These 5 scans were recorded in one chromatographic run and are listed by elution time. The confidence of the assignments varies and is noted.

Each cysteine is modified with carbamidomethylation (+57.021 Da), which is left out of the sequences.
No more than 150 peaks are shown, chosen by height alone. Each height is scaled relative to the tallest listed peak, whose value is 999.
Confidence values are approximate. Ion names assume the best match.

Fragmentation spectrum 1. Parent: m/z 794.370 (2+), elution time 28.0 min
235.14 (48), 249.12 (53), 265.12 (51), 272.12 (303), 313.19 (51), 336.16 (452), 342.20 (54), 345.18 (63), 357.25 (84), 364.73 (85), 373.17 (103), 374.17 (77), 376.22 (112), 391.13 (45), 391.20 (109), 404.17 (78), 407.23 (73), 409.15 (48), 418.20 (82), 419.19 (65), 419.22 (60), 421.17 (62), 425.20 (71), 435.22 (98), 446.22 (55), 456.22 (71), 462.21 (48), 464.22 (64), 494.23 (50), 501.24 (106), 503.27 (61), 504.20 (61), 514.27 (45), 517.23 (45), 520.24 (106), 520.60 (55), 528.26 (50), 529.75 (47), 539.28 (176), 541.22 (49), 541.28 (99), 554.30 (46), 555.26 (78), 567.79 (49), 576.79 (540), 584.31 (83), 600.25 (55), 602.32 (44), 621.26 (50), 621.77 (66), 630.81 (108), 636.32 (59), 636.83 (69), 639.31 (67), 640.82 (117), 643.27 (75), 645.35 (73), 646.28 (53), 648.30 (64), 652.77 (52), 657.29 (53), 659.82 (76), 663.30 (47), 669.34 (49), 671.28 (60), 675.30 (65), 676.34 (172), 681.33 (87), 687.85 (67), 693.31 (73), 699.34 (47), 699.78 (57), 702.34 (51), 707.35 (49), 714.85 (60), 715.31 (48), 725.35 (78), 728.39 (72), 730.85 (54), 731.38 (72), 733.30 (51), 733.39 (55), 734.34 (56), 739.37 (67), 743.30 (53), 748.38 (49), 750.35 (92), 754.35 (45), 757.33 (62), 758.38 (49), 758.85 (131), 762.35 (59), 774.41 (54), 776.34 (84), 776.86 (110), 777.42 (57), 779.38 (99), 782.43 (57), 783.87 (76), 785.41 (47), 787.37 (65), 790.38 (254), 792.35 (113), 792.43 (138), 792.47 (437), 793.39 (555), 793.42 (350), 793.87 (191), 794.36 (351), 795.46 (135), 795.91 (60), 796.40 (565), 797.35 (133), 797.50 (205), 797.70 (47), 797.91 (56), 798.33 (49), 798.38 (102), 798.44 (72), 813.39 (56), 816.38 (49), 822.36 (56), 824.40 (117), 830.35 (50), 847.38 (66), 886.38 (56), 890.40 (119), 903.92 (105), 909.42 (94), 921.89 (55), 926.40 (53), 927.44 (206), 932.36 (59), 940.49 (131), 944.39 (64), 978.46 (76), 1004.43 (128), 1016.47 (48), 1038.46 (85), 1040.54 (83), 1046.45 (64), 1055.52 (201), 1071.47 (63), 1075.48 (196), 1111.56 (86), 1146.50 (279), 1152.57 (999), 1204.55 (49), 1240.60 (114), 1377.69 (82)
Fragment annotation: 418.20 (y3 +QDR), 555.26 (y4 +H), 702.34 (y5 +F), 890.40 (y7 +MG), 1004.43 (y8 +N), 1075.48 (y9 +A), 1146.50 (y10 +A), 758.85 (y13(2+) +QEL), 584.31 (b6), 750.35 (y13-17(2+)), 425.20 (b4-17), 681.33 (b7-17), 1016.47 (b10-17)
Putative peptide: AQELAANMGFHQDR
Match probability: 0.90
Chemical formula: C66H102N22O22S | Calculated monoisotopic mass: 1586.7260 Da | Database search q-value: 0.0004

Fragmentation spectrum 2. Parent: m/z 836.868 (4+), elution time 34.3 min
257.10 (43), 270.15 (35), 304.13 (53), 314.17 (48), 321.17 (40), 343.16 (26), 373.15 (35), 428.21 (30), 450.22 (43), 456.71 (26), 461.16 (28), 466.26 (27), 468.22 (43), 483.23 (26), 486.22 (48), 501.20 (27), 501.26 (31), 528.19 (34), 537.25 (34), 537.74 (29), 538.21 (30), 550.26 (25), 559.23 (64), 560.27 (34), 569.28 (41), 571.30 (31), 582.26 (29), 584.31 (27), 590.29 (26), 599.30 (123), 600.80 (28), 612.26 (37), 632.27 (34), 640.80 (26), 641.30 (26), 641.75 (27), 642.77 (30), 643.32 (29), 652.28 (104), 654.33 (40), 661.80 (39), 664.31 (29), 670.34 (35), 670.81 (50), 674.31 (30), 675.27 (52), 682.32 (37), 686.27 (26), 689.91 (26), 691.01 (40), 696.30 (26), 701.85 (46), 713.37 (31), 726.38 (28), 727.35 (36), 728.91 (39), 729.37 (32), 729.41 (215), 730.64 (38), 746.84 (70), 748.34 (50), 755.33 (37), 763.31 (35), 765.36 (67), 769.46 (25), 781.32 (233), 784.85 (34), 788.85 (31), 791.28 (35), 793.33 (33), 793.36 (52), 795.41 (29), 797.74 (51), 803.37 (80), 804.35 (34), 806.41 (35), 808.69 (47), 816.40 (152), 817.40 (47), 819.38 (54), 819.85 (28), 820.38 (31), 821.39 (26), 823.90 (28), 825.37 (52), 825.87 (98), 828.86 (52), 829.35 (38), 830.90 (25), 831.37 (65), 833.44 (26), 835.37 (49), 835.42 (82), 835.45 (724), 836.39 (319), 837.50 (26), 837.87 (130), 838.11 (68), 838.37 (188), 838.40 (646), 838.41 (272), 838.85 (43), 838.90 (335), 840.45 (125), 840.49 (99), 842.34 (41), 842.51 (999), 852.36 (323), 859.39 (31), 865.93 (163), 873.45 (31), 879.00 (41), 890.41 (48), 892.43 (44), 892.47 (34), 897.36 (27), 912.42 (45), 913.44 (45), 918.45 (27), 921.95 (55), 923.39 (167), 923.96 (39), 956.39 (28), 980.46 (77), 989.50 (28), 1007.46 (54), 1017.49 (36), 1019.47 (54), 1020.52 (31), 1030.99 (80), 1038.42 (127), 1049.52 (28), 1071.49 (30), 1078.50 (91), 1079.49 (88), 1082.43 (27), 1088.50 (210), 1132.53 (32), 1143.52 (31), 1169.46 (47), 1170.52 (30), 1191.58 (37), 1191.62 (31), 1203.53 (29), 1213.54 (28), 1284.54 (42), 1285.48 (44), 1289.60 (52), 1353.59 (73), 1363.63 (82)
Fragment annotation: 450.22 (y4), 537.25 (y5 +S), 652.28 (y6 +D), 781.32 (y7 +E), 852.36 (y8 +A), 923.39 (y9 +A), 1038.42 (y10 +D), 1169.46 (y11 +M), 816.40 (b15(2+)), 865.93 (b16(2+) +V), 980.46 (b18(2+) +ND), 1030.99 (b19(2+) +T), 1088.50 (b20(2+) +D), 763.31 (y7-18), 501.26 (b9-18(2+)), 1079.49 (b20-18(2+)), 343.16 (int(EVN))
Putative peptide: APVEVKEEHPDGLTEVNDTDMDAAEDSSDTK
Match probability: 0.90
Chemical formula: C136H214N36O60S | Calculated monoisotopic mass: 3343.4522 Da | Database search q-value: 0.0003

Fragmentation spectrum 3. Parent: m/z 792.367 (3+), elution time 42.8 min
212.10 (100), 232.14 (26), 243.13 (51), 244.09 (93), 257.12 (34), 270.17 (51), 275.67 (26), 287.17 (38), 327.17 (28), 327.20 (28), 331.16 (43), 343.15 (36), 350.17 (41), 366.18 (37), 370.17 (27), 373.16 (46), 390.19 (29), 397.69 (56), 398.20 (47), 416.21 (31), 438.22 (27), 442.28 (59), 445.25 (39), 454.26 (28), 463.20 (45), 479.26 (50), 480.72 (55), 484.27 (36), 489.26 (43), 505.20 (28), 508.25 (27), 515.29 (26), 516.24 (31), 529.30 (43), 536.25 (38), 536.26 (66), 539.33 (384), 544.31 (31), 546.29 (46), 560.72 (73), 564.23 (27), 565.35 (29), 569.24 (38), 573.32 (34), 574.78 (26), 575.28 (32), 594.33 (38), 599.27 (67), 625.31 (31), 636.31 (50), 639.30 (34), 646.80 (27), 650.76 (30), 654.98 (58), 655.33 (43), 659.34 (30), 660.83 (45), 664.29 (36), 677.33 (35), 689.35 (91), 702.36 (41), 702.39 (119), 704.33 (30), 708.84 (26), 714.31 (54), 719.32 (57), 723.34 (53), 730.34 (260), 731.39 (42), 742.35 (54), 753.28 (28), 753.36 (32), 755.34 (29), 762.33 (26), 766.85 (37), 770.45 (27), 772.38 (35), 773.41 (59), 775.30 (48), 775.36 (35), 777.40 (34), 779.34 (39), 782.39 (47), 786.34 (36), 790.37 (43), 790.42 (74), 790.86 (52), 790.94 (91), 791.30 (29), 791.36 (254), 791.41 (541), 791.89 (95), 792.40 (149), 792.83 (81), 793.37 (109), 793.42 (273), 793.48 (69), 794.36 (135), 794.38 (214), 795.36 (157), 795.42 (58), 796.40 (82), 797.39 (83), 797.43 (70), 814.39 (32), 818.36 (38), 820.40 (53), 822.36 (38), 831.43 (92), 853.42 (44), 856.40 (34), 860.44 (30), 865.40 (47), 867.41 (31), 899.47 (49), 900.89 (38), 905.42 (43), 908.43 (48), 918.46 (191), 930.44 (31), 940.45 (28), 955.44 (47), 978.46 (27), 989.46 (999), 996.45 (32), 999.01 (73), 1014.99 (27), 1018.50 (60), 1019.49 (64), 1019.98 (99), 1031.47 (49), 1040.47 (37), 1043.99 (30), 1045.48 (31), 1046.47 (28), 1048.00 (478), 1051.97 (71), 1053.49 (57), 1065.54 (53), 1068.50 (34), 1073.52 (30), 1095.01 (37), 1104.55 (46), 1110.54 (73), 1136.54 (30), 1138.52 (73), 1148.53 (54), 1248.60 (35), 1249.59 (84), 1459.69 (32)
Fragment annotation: 573.32 (y5), 287.17 (y5(2+)), 731.39 (y7 +SA), 860.44 (y8 +E), 989.46 (y9 +E), 1136.54 (y10 +F), 905.42 (y16(2+)), 1046.47 (y19(2+) +NPA), 1095.01 (y20(2+) +P), 730.34 (y20(3+)), 996.45 (b10)
Putative peptide: ADPNPASDVEDKFEESAPEVTK
Match probability: 0.90
Chemical formula: C101H155N25O41 | Calculated monoisotopic mass: 2374.0812 Da | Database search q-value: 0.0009

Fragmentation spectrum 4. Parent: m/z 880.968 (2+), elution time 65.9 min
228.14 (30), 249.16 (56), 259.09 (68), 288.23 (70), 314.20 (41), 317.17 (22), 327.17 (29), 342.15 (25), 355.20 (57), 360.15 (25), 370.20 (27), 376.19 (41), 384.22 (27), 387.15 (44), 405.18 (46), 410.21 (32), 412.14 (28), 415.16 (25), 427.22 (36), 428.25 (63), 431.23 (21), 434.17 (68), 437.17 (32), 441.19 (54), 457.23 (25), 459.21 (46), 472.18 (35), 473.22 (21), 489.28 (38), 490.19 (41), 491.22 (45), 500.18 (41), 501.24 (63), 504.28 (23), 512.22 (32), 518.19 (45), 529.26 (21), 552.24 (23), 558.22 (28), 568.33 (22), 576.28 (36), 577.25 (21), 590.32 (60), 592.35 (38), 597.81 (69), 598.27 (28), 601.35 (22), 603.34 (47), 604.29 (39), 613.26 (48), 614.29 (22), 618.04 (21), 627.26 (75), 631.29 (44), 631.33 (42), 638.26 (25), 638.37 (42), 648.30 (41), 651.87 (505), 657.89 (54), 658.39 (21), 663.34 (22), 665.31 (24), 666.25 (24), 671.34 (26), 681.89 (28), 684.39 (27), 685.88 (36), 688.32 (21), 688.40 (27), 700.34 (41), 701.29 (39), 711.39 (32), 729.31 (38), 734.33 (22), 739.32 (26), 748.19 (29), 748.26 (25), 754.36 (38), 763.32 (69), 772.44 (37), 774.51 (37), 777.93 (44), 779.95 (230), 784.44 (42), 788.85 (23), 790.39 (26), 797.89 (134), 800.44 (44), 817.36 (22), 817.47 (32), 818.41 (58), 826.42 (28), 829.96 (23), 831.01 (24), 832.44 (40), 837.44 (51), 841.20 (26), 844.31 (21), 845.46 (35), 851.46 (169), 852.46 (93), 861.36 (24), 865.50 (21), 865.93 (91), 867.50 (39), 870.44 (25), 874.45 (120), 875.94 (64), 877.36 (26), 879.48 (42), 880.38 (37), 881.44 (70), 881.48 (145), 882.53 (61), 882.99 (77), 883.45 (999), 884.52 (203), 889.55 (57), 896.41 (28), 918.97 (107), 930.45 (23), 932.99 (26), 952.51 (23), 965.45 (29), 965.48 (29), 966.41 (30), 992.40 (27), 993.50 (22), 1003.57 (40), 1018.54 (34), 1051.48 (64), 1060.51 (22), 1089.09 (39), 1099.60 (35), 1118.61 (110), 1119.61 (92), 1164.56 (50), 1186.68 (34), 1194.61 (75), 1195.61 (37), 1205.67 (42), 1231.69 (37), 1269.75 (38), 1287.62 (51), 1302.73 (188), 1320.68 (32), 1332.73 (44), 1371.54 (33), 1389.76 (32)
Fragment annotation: 1205.67 (y11), 603.34 (y11(2+)), 1302.73 (y12 +P), 651.87 (y12(2+)), 1389.76 (y13 +S), 259.09 (b2 +EE), 459.21 (b4 +IS), 441.19 (b4-18)
Putative peptide: EEISPPEISTFASLLK
Match probability: 0.90
Chemical formula: C80H129N17O27 | Calculated monoisotopic mass: 1759.9244 Da | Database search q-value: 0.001

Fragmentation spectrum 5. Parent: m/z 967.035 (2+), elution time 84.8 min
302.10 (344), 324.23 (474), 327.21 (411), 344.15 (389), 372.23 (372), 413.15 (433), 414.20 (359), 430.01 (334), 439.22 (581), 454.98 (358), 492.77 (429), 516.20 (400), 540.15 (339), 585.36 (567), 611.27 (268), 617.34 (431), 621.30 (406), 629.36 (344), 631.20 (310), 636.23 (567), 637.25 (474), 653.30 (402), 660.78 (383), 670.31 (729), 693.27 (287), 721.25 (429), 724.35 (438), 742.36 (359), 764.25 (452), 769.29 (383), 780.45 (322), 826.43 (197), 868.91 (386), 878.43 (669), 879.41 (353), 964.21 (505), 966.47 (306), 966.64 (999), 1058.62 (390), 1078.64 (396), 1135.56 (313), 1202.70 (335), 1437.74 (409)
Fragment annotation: 780.45 (y6), 1078.64 (y10), 344.15 (b3 +LDD), 742.36 (b7), 611.27 (b6-18), 724.35 (b7-18)
Putative peptide: LDDVADLLGGALFLPLYK
Match probability: 0.60

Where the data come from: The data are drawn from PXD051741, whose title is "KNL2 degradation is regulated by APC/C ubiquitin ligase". Species sampled: Arabidopsis thaliana. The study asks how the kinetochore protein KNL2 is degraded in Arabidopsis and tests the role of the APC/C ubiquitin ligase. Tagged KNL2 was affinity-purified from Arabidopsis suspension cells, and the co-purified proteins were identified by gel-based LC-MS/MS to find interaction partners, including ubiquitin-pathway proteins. The sample: extract: IgG bead affinity purification, in-gel tryptic digest. Proteins were proteolysed with trypsin. Measurements were performed with maXis as the instrument.